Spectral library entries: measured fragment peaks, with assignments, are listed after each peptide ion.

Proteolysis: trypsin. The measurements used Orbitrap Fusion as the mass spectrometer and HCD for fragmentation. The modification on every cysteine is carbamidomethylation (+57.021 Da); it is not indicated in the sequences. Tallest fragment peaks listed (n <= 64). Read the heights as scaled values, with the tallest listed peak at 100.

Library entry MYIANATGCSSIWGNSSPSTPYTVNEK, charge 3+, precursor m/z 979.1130
159.091|31 (imm(W)) / 173.459|42 / 173.468|24 / 175.118|14 / 199.180|9 /
201.123|7 (internal-SI) / 217.081|8 / 233.128|10 (internal-PY-CO) / 249.159|9 (internal-YI-CO) / 261.123|7 (internal-PY) /
267.116|26 (a2) / 268.129|8 (internal-PST-H2O) / 277.156|7 (internal-YI) / 286.139|8 (internal-PST) / 295.111|38 (b2) /
380.145|8 / 390.198|26 (y3) / 408.195|13 (b3) / 439.165|7 / 467.236|7 (y8-H2O 2+) /
489.266|9 (y4) / 555.313|8 / 568.283|21 (y10 2+) / 590.312|15 (y5) / 602.806|7 /
647.285|8 (b6-NH3) / 650.338|6 / 664.317|7 (b6) / 686.411|7 / 824.425|8 /
850.429|72 (y7) / 888.437|8 / 894.456|11 / 895.446|11 / 895.935|24 /
924.128|7 / 944.495|7 / 951.478|13 (y8) / 972.487|7 / 977.504|11 /
1017.492|12 / 1038.508|11 (y9) / 1088.521|13 / 1118.548|7 / 1135.562|100 (y10) /
1138.465|11 (b11-H2O) / 1138.586|9 / 1152.601|7 / 1202.562|27 / 1212.591|8 /
1222.593|27 (y11) / 1251.547|12 (b12-H2O) / 1269.548|8 (b12) / 1273.598|49 / 1298.662|11 /
1309.627|8 (y12) / 1310.632|9 (y12 M+1) / 1332.642|7 / 1386.681|10 / 1388.684|7 /
1446.659|9 / 1463.650|7 (y14-NH3) / 1480.691|21 (y14) / 1667.763|12
Certainty: 99%